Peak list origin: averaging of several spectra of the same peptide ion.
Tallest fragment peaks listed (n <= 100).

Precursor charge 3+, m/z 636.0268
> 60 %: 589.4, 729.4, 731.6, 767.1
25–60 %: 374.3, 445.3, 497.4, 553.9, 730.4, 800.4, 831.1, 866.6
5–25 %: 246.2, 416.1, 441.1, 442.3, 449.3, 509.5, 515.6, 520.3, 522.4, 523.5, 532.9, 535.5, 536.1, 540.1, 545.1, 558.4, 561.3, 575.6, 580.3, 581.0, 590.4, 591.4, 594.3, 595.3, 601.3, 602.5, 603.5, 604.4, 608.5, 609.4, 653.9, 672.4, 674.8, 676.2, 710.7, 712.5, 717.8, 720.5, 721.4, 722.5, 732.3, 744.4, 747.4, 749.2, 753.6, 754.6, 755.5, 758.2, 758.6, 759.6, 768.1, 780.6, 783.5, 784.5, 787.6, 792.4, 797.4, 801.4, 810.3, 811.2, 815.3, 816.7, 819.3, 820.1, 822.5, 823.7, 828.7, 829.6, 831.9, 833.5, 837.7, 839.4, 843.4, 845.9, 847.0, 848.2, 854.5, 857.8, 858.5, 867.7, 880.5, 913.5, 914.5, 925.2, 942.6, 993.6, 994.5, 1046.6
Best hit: HIPGFSQILLAGNLAQAR [0.99]
Modifications: none; Molecular formula: C86H140N26O23; Explained intensity: 50%; Protein match: Transcriptional regulatory protein DpiA (dpiA, P0AEF4); Location: 26-43
Fragment ions:
246.2	y2+
374.3	y3+
445.3	y4+
558.4	y5+
672.4	y6+
729.4	y7+
800.4	y8+
913.5	y9+
828.7	y16++
880.5	b8+
993.6	b9+
497.4	b9++
553.9	b10++
589.4	b11++
674.8	b13++
731.6	b14++
767.1	b15++
831.1	b16++
866.6	b17++
730.4	y7+ isotope
801.4	y8+ isotope
994.5	b9+ isotope

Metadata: Sample origin: Escherichia coli. Fragmented by CID. Expect fragment mass errors of up to 0.5 m/z.